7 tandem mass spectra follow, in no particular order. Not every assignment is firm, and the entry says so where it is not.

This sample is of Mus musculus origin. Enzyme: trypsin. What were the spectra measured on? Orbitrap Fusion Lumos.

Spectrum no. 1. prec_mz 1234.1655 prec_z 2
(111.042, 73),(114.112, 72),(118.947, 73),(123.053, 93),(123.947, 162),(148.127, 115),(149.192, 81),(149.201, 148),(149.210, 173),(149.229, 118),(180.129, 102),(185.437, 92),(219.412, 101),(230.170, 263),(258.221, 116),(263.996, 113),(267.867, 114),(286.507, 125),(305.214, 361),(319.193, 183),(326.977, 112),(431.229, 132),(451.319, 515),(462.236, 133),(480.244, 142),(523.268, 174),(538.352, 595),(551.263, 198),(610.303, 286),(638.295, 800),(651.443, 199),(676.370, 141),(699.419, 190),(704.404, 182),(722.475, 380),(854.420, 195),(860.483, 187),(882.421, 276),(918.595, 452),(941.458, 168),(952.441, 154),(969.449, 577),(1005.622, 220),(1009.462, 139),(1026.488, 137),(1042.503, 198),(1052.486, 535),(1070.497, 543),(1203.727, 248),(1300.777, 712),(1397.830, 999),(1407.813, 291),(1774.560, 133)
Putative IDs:
  [+304.2071]-PC[+45.9877]SPFSTPPPTSPVALSK[+304.2071]	90%
Measured neutral mass: 2466.316 Da
Fragment ions:
(111.042, 73) n/a,(114.112, 72) n/a,(118.947, 73) n/a,(123.053, 93) n/a,(123.947, 162) n/a,(148.127, 115) n/a,(149.192, 81) n/a,(149.201, 148) n/a,(149.210, 173) n/a,(149.229, 118) n/a,(180.129, 102) n/a,(185.437, 92) n/a,(219.412, 101) n/a,(230.170, 263) n/a,(258.221, 116) n/a,(263.996, 113) n/a,(267.867, 114) n/a,(286.507, 125) n/a,(305.214, 361) whole tag,(319.193, 183) n/a,(326.977, 112) n/a,(431.229, 132) n/a,(451.319, 515) y1,(462.236, 133) n/a,(480.244, 142) internal PPPTS,(523.268, 174) a2,(538.352, 595) y2,(551.263, 198) b2,(610.303, 286) a3,(638.295, 800) b3,(651.443, 199) n/a,(676.370, 141) n/a,(699.419, 190) y11^2,(704.404, 182) n/a,(722.475, 380) y4,(854.420, 195) a5,(860.483, 187) n/a,(882.421, 276) b5,(918.595, 452) y6,(941.458, 168) a6,(952.441, 154) n/a,(969.449, 577) b6,(1005.622, 220) y7,(1009.462, 139) n/a,(1026.488, 137) n/a,(1042.503, 198) a7,(1052.486, 535) b7-18,(1070.497, 543) b7,(1203.727, 248) y9,(1300.777, 712) y10,(1397.830, 999) y11,(1407.813, 291) n/a,(1774.560, 133) n/a

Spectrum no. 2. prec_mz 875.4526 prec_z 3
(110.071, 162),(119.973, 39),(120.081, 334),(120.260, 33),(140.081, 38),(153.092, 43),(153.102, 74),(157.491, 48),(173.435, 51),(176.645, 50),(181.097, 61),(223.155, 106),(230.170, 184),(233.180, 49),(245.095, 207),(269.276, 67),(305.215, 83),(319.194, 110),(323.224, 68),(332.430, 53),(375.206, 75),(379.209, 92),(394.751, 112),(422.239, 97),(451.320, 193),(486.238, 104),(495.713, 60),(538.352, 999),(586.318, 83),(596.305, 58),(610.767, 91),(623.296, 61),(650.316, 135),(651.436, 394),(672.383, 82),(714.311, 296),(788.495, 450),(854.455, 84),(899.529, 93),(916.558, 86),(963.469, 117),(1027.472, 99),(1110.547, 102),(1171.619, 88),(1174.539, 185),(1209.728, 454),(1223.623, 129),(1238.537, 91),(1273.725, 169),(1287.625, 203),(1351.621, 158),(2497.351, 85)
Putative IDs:
  [TMTpro]-M[Dioxidation]MDFETFLPM[Oxidation]LQHISK[TMTpro]	50%
  [TMTpro]-MM[Dioxidation]DFETFLPM[Oxidation]LQHISK[TMTpro]	20%
  [TMTpro]-M[Dioxidation]MDFETFLP[Oxidation]MLQHISK[TMTpro]	20%
The fragments leave the site open.
Measured neutral mass: 2623.336 Da
Fragment ions (top candidate):
(110.071, 162) imm H,(119.973, 39) n/a,(120.081, 334) imm F,(120.260, 33) n/a,(140.081, 38) n/a,(153.092, 43) n/a,(153.102, 74) n/a,(157.491, 48) n/a,(173.435, 51) n/a,(176.645, 50) n/a,(181.097, 61) n/a,(223.155, 106) n/a,(230.170, 184) n/a,(233.180, 49) n/a,(245.095, 207) internal PM[Oxidation],(269.276, 67) n/a,(305.215, 83) whole tag,(319.194, 110) n/a,(323.224, 68) n/a,(332.430, 53) n/a,(375.206, 75) n/a,(379.209, 92) internal LQH,(394.751, 112) y4^2,(422.239, 97) n/a,(451.320, 193) y1,(486.238, 104) internal PM[Oxidation]LQ,(495.713, 60) n/a,(538.352, 999) y2,(586.318, 83) n/a,(596.305, 58) n/a,(610.767, 91) n/a,(623.296, 61) internal PM[Oxidation]LQH,(650.316, 135) n/a,(651.436, 394) y3,(672.383, 82) n/a,(714.311, 296) b3,(788.495, 450) y4,(854.455, 84) n/a,(899.529, 93) y5-17,(916.558, 86) y5,(963.469, 117) n/a,(1027.472, 99) n/a,(1110.547, 102) n/a,(1171.619, 88) n/a,(1174.539, 185) n/a,(1209.728, 454) y8-64,(1223.623, 129) n/a,(1238.537, 91) b7,(1273.725, 169) y8,(1287.625, 203) n/a,(1351.621, 158) b8,(2497.351, 85) n/a

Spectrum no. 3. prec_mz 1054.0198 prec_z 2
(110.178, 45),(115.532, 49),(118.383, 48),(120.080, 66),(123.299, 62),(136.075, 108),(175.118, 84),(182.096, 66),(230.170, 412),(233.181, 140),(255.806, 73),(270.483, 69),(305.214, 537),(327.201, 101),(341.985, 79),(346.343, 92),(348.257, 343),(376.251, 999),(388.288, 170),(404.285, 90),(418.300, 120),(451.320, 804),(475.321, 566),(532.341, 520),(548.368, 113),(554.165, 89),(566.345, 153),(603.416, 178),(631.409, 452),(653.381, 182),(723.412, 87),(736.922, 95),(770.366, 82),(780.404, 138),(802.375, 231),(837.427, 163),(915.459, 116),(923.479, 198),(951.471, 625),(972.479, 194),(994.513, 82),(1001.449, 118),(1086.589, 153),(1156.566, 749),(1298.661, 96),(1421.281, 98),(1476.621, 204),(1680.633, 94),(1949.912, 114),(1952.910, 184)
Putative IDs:
  [+304.2071]-AVGVC[+45.9877]GNPSGLC[+45.9877]SDK[+304.2071]	90%
Measured neutral mass: 2106.025 Da
Fragment ions:
(110.178, 45) n/a,(115.532, 49) n/a,(118.383, 48) n/a,(120.080, 66) n/a,(123.299, 62) n/a,(136.075, 108) n/a,(175.118, 84) n/a,(182.096, 66) n/a,(230.170, 412) n/a,(233.181, 140) n/a,(255.806, 73) n/a,(270.483, 69) n/a,(305.214, 537) whole tag,(327.201, 101) n/a,(341.985, 79) n/a,(346.343, 92) n/a,(348.257, 343) a1,(376.251, 999) b1,(388.288, 170) n/a,(404.285, 90) n/a,(418.300, 120) n/a,(451.320, 804) y1,(475.321, 566) b2,(532.341, 520) b3,(548.368, 113) n/a,(554.165, 89) n/a,(566.345, 153) y2,(603.416, 178) a4,(631.409, 452) b4,(653.381, 182) y3,(723.412, 87) n/a,(736.922, 95) n/a,(770.366, 82) n/a,(780.404, 138) b5,(802.375, 231) y4,(837.427, 163) b6,(915.459, 116) y5,(923.479, 198) a7,(951.471, 625) b7,(972.479, 194) y6,(994.513, 82) n/a,(1001.449, 118) n/a,(1086.589, 153) n/a,(1156.566, 749) y8,(1298.661, 96) n/a,(1421.281, 98) n/a,(1476.621, 204) y11,(1680.633, 94) n/a,(1949.912, 114) n/a,(1952.910, 184) n/a

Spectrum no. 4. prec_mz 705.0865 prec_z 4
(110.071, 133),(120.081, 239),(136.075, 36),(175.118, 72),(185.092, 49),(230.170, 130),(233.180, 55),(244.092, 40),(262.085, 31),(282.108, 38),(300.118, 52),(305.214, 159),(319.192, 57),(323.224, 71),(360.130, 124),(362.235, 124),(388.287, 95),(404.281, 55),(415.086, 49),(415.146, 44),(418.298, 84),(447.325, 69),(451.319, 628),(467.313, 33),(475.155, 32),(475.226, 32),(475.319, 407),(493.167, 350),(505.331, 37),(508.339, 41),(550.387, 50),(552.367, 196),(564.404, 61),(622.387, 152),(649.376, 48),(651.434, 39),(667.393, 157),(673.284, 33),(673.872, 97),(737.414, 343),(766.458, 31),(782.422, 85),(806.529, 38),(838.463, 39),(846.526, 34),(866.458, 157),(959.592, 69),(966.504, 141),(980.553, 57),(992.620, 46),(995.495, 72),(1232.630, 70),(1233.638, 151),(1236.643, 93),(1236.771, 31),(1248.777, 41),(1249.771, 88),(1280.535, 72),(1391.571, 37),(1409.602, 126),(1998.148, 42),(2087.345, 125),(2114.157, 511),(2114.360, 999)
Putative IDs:
  [TMTpro]-GLFDEEM[Oxidation]NEILTDPSDDTK[TMTpro] with an aluminium ion in place of three protons (+23.958 Da); the site is not settled	90%
Measured neutral mass: 2816.317 Da
Fragment ions:
(110.071, 133) n/a,(120.081, 239) imm F,(136.075, 36) n/a,(175.118, 72) n/a,(185.092, 49) n/a,(230.170, 130) n/a,(233.180, 55) n/a,(244.092, 40) n/a,(262.085, 31) n/a,(282.108, 38) internal DPS-18,(300.118, 52) internal DPS,(305.214, 159) whole tag,(319.192, 57) n/a,(323.224, 71) n/a,(360.130, 124) n/a,(362.235, 124) b1,(388.287, 95) n/a,(404.281, 55) n/a,(415.086, 49) internal E[Cation:Al]M[Oxidation]N,(415.146, 44) internal DPSD,(418.298, 84) n/a,(447.325, 69) a2,(451.319, 628) y1,(467.313, 33) n/a,(475.155, 32) n/a,(475.226, 32) n/a,(475.319, 407) b2,(493.167, 350) n/a,(505.331, 37) n/a,(508.339, 41) n/a,(550.387, 50) n/a,(552.367, 196) y2,(564.404, 61) n/a,(622.387, 152) b3,(649.376, 48) n/a,(651.434, 39) n/a,(667.393, 157) y3,(673.284, 33) n/a,(673.872, 97) n/a,(737.414, 343) b4,(766.458, 31) n/a,(782.422, 85) y4,(806.529, 38) n/a,(838.463, 39) a5,(846.526, 34) n/a,(866.458, 157) b5,(959.592, 69) n/a,(966.504, 141) y6,(980.553, 57) n/a,(992.620, 46) n/a,(995.495, 72) n/a,(1232.630, 70) n/a,(1233.638, 151) n/a,(1236.643, 93) n/a,(1236.771, 31) n/a,(1248.777, 41) n/a,(1249.771, 88) n/a,(1280.535, 72) b8,(1391.571, 37) b9-18,(1409.602, 126) n/a,(1998.148, 42) n/a,(2087.345, 125) n/a,(2114.157, 511) n/a,(2114.360, 999) n/a

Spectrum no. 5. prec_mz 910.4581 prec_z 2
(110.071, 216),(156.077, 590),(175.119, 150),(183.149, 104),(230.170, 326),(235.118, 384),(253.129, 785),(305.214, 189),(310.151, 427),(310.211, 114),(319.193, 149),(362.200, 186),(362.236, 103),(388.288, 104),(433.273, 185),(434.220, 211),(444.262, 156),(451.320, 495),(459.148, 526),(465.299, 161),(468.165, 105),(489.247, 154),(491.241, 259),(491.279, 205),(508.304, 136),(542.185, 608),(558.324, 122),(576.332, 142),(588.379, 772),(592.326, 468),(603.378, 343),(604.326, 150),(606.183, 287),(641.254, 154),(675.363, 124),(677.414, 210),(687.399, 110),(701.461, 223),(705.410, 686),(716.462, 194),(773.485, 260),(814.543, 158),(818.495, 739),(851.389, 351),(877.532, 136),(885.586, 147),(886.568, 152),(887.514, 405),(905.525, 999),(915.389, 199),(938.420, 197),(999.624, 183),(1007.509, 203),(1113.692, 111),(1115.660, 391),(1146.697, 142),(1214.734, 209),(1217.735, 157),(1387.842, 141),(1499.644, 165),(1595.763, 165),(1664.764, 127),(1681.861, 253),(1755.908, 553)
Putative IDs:
  [+304.2071]-GETLLSPLVM[+15.9949]C[+45.9877]GPH	90%
Measured neutral mass: 1818.902 Da
Fragment ions:
(110.071, 216) imm H,(156.077, 590) y1,(175.119, 150) n/a,(183.149, 104) n/a,(230.170, 326) n/a,(235.118, 384) y2-18,(253.129, 785) y2,(305.214, 189) whole tag,(310.151, 427) y3,(310.211, 114) internal PLV,(319.193, 149) n/a,(362.200, 186) n/a,(362.236, 103) b1,(388.288, 104) n/a,(433.273, 185) n/a,(434.220, 211) n/a,(444.262, 156) n/a,(451.320, 495) n/a,(459.148, 526) y4,(465.299, 161) n/a,(468.165, 105) n/a,(489.247, 154) n/a,(491.241, 259) n/a,(491.279, 205) b2,(508.304, 136) n/a,(542.185, 608) y5-64,(558.324, 122) n/a,(576.332, 142) n/a,(588.379, 772) n/a,(592.326, 468) b3,(603.378, 343) n/a,(604.326, 150) n/a,(606.183, 287) y5,(641.254, 154) y6-64,(675.363, 124) n/a,(677.414, 210) a4,(687.399, 110) b4-18,(701.461, 223) n/a,(705.410, 686) b4,(716.462, 194) n/a,(773.485, 260) n/a,(814.543, 158) n/a,(818.495, 739) b5,(851.389, 351) y8-64,(877.532, 136) a6,(885.586, 147) n/a,(886.568, 152) n/a,(887.514, 405) b6-18,(905.525, 999) b6,(915.389, 199) y8,(938.420, 197) y9-64,(999.624, 183) n/a,(1007.509, 203) n/a,(1113.692, 111) n/a,(1115.660, 391) b8,(1146.697, 142) n/a,(1214.734, 209) b9,(1217.735, 157) n/a,(1387.842, 141) n/a,(1499.644, 165) n/a,(1595.763, 165) n/a,(1664.764, 127) n/a,(1681.861, 253) n/a,(1755.908, 553) n/a

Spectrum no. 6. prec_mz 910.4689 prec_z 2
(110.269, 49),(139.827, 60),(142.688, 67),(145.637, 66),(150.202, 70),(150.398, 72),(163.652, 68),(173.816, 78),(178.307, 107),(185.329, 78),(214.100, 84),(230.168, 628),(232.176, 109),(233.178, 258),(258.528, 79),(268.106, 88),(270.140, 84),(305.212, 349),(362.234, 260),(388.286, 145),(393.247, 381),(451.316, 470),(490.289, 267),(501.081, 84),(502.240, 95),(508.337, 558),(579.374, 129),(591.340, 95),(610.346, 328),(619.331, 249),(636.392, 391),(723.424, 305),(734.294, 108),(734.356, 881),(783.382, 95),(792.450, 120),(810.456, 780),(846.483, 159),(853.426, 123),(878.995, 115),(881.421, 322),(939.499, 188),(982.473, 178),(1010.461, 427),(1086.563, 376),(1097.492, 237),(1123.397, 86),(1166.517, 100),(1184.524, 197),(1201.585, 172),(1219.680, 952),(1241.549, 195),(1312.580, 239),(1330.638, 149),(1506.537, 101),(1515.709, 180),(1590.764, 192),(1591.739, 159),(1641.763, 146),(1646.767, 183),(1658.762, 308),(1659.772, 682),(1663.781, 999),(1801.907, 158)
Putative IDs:
  [TMTpro]-GQEDFESSGAGK[TMTpro]	99%
Mass error: -0.7 ppm
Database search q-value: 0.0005
Measured neutral mass: 1818.923 Da
Residues whose order the peaks leave open: none
Fragment ions:
(110.269, 49) n/a,(139.827, 60) n/a,(142.688, 67) n/a,(145.637, 66) n/a,(150.202, 70) n/a,(150.398, 72) n/a,(163.652, 68) n/a,(173.816, 78) n/a,(178.307, 107) n/a,(185.329, 78) n/a,(214.100, 84) n/a,(230.168, 628) n/a,(232.176, 109) n/a,(233.178, 258) n/a,(258.528, 79) n/a,(268.106, 88) n/a,(270.140, 84) n/a,(305.212, 349) whole tag,(362.234, 260) b1,(388.286, 145) n/a,(393.247, 381) n/a,(451.316, 470) y1,(490.289, 267) b2,(501.081, 84) n/a,(502.240, 95) n/a,(508.337, 558) y2,(579.374, 129) y3,(591.340, 95) a3,(610.346, 328) n/a,(619.331, 249) b3,(636.392, 391) y4,(723.424, 305) y5,(734.294, 108) n/a,(734.356, 881) b4,(783.382, 95) n/a,(792.450, 120) y6-18,(810.456, 780) y6,(846.483, 159) n/a,(853.426, 123) a5,(878.995, 115) n/a,(881.421, 322) b5,(939.499, 188) y7,(982.473, 178) a6,(1010.461, 427) b6,(1086.563, 376) y8,(1097.492, 237) b7,(1123.397, 86) n/a,(1166.517, 100) b8-18,(1184.524, 197) b8,(1201.585, 172) y9,(1219.680, 952) n/a,(1241.549, 195) b9,(1312.580, 239) b10,(1330.638, 149) y10,(1506.537, 101) n/a,(1515.709, 180) n/a,(1590.764, 192) n/a,(1591.739, 159) n/a,(1641.763, 146) n/a,(1646.767, 183) n/a,(1658.762, 308) n/a,(1659.772, 682) n/a,(1663.781, 999) n/a,(1801.907, 158) n/a

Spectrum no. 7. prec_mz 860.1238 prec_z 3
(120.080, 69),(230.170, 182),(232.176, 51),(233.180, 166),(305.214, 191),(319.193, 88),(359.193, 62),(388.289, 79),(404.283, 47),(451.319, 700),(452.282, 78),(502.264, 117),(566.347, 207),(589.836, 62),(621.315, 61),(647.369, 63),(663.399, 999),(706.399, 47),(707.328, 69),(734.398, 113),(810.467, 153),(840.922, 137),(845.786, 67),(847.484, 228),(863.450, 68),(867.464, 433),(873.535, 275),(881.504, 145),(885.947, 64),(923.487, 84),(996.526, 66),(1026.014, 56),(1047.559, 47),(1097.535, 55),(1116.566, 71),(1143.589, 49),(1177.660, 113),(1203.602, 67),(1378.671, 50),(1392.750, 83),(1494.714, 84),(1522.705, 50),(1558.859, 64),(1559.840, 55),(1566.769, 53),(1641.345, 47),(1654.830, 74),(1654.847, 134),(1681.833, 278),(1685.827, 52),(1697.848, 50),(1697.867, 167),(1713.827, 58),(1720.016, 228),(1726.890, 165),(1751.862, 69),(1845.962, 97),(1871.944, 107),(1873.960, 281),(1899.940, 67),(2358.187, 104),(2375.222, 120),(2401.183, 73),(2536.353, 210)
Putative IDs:
  [TMTpro]-FGSRDPVRTN[Deamidated]FDAFPDK[TMTpro]	90%
Mass error: +0.9 ppm
Measured neutral mass: 2577.350 Da
Residues whose order the peaks leave open: G2-D5, P6-N10
Fragment ions:
(120.080, 69) imm F,(230.170, 182) n/a,(232.176, 51) n/a,(233.180, 166) n/a,(305.214, 191) whole tag,(319.193, 88) n/a,(359.193, 62) n/a,(388.289, 79) n/a,(404.283, 47) n/a,(451.319, 700) y1,(452.282, 78) b1,(502.264, 117) n/a,(566.347, 207) y2,(589.836, 62) n/a,(621.315, 61) n/a,(647.369, 63) n/a,(663.399, 999) y3,(706.399, 47) n/a,(707.328, 69) n/a,(734.398, 113) n/a,(810.467, 153) y4,(840.922, 137) b12-17^2,(845.786, 67) n/a,(847.484, 228) n/a,(863.450, 68) n/a,(867.464, 433) b5,(873.535, 275) n/a,(881.504, 145) y5,(885.947, 64) n/a,(923.487, 84) n/a,(996.526, 66) y6,(1026.014, 56) n/a,(1047.559, 47) n/a,(1097.535, 55) n/a,(1116.566, 71) n/a,(1143.589, 49) y7,(1177.660, 113) n/a,(1203.602, 67) n/a,(1378.671, 50) n/a,(1392.750, 83) n/a,(1494.714, 84) n/a,(1522.705, 50) n/a,(1558.859, 64) n/a,(1559.840, 55) n/a,(1566.769, 53) n/a,(1641.345, 47) n/a,(1654.830, 74) n/a,(1654.847, 134) n/a,(1681.833, 278) n/a,(1685.827, 52) n/a,(1697.848, 50) b12,(1697.867, 167) n/a,(1713.827, 58) n/a,(1720.016, 228) n/a,(1726.890, 165) n/a,(1751.862, 69) b13-17,(1845.962, 97) n/a,(1871.944, 107) n/a,(1873.960, 281) n/a,(1899.940, 67) n/a,(2358.187, 104) n/a,(2375.222, 120) n/a,(2401.183, 73) n/a,(2536.353, 210) n/a